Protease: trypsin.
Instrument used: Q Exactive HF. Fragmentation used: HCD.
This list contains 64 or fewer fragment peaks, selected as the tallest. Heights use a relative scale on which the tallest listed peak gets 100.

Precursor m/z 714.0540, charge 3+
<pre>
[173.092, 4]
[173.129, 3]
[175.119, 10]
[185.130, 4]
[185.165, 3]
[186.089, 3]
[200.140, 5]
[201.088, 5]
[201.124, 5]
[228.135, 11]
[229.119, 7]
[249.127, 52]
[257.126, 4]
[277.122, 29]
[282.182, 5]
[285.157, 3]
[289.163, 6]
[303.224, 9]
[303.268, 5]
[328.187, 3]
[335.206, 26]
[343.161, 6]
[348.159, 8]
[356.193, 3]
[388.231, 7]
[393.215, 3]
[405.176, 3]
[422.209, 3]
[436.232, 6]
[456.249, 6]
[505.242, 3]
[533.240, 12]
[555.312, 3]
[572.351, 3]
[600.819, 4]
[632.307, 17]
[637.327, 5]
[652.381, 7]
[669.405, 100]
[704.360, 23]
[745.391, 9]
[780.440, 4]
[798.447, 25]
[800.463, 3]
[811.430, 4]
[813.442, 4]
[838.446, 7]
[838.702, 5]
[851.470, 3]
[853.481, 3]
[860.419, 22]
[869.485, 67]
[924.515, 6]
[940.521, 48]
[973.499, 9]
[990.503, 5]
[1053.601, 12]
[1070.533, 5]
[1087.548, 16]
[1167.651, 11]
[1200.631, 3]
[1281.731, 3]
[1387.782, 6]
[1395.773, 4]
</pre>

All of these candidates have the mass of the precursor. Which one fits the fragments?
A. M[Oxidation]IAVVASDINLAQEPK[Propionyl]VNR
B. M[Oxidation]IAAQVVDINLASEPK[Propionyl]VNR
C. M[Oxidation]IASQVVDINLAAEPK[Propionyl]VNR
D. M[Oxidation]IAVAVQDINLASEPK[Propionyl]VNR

C (M[Oxidation]IASQVVDINLAAEPK[Propionyl]VNR).

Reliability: 90%
Interpreted peaks: 173.092 [internal AE-CO]; 175.119 [y1]; 185.130 [internal IA]; 200.140 [internal QV-CO]; 201.088 [internal AE]; 201.124 [internal DI-CO]; 228.135 [internal QV]; 229.119 [internal DI]; 282.182 [internal PK[Propionyl]]; 289.163 [y2]; 328.187 [internal VDI]; 335.206 [y5++]; 343.161 [internal DIN]; 388.231 [y3]; 456.249 [internal DINL]; 572.351 [y4]; 652.381 [y5-NH3]; 669.405 [y5]; 745.391 [b7]; 780.440 [y6-H2O]; 798.447 [y6]; 851.470 [y7-H2O]; 860.419 [b8]; 869.485 [y7]; 940.521 [y8]; 973.499 [b9]; 1053.601 [y9]; 1087.548 [b10]; 1167.651 [y10]; 1200.631 [b11]; 1395.773 [y12]